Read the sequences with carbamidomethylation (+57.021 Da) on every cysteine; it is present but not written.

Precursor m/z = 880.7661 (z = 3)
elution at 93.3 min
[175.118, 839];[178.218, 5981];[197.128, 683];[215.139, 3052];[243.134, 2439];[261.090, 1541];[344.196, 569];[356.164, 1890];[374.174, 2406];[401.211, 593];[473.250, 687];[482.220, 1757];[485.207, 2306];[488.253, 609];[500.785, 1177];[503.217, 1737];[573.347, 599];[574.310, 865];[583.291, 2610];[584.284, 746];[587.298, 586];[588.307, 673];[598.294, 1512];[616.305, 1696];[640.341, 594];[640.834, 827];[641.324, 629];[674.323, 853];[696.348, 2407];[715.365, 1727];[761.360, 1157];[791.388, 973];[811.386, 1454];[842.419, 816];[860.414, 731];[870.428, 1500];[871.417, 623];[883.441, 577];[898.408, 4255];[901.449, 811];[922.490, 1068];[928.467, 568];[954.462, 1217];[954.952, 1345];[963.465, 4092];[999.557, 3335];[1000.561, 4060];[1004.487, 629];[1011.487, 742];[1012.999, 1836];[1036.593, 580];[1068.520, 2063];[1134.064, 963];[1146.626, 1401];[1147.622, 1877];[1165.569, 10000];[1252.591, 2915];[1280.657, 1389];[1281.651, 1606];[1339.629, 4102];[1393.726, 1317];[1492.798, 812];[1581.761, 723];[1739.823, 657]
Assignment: ELMELVWGTK[+114.0429]SSPGLSDTIFCR
Match probability: 99%
Runners-up: none in contention
Modifications: a diglycine remnant of ubiquitin on K10; Monoisotopic mass: 2639.2724 Da; Intensity explained: 67%; Backbone bonds with an ion: 17 of 21; From protein: Ubiquitin carboxyl-terminal hydrolase MINDY-3 (MINDY3, Q9H8M7); Residues: 7-28; Protein's organism: Homo sapiens
Assignments: y1 175.118 | a2 215.139 | b2 243.134 | internal-ME 261.090 | internal-TK[+114.0429] 344.196 | b3-H2O 356.164 | b3 374.174 | internal-GTK[+114.0429] 401.211 | y3 482.220 | b4-H2O 485.207 | b4 503.217 | y10²⁺ 583.291 | internal-WGTK[+114.0429] 587.298 | a5 588.307 | b5-H2O 598.294 | b5 616.305 | y5 696.348 | b6 715.365 | y13²⁺ 791.388 | y6 811.386 | y15²⁺ 870.428 | b7-H2O 883.441 | y7 898.408 | b7 901.449 | y16-H2O²⁺ 954.462 | y16-NH3²⁺ 954.952 | y16²⁺ 963.465 | y17-NH3²⁺ 1004.487 | y8 1011.487 | y17²⁺ 1012.999 | y9 1068.520 | y19²⁺ 1134.064 | y10 1165.569 | y11 1252.591 | y12 1339.629 | y13 1581.761 | y15 1739.823

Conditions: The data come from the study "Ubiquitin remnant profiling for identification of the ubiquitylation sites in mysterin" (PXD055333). The sample was taken from Homo sapiens. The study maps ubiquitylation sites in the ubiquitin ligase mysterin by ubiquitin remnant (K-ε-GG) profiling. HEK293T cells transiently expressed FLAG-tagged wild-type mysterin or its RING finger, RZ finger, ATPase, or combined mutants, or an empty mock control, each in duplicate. The sample: strain: HEK293T; material: cells; genotype: mysterin RZ finger mutant (H4509A) overexpression; extract: K-ε-GG ubiquitin remnant peptide enrichment. For digestion, trypsin was used. For these measurements the instrument was Orbitrap Fusion Lumos and fragmentation was done by HCD.